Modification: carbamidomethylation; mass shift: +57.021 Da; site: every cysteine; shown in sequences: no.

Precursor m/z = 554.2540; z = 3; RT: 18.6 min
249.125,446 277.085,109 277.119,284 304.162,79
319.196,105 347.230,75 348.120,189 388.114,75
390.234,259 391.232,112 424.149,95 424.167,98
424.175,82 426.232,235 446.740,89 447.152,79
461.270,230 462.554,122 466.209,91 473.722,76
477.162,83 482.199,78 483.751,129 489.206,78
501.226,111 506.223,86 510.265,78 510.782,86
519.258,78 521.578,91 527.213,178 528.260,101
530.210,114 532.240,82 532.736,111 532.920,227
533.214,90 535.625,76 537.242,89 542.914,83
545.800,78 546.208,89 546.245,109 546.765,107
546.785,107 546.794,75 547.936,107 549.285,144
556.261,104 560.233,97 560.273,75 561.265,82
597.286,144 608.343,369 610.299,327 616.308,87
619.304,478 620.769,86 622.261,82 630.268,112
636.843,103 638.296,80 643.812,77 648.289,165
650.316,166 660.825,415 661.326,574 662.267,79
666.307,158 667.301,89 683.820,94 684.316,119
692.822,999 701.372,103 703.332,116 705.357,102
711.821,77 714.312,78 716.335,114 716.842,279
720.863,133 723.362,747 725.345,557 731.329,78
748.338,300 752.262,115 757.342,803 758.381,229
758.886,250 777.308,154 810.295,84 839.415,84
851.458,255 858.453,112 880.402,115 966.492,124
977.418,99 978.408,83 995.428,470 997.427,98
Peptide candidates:
1. FEM(ox)EAADKDFAATAK (99%)
Modified residues: oxidation on M3 | Precursor error: -2.9 ppm | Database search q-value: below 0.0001 | Measured neutral mass: 1659.740 Da | Order not shown by the fragments: E4-A5, T13-K15
Fragment assignments: {"a2": 249.125, "internal EM(ox)": 277.085, "b2": 277.119, "y3": 319.196, "internal M(ox)EA": 348.120, "y4": 390.234, "b3": 424.149, "y8^2": 426.232, "y5": 461.270, "internal EM(ox)EA": 477.162, "y9^2": 483.751, "internal DKDF": 506.223, "y10-18^2": 510.265, "y10^2": 519.258, "b9^2": 527.213, "parent-64^3": 532.920, "b5-64": 560.233, "y6": 608.343, "y12-18^2": 610.299, "y12^2": 619.304, "y13-64^2": 660.825, "y13-64^2 13C": 661.326, "y13-18^2": 683.820, "y13-17^2": 684.316, "y13^2": 692.822, "y7-18": 705.357, "y7": 723.362, "y14-64^2": 725.345, "y14-18^2": 748.338, "y14^2": 757.342, "b7": 810.295, "y8": 851.458, "y9": 966.492}

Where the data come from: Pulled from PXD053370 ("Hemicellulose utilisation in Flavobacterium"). Taxon: Flavobacterium sp. F52. Conditions of this sample: strain: DSM2064 (UW101); material: whole cells; medium: minimal A medium with xyloglucan. Digested with trypsin. These spectra were measured on Orbitrap Fusion.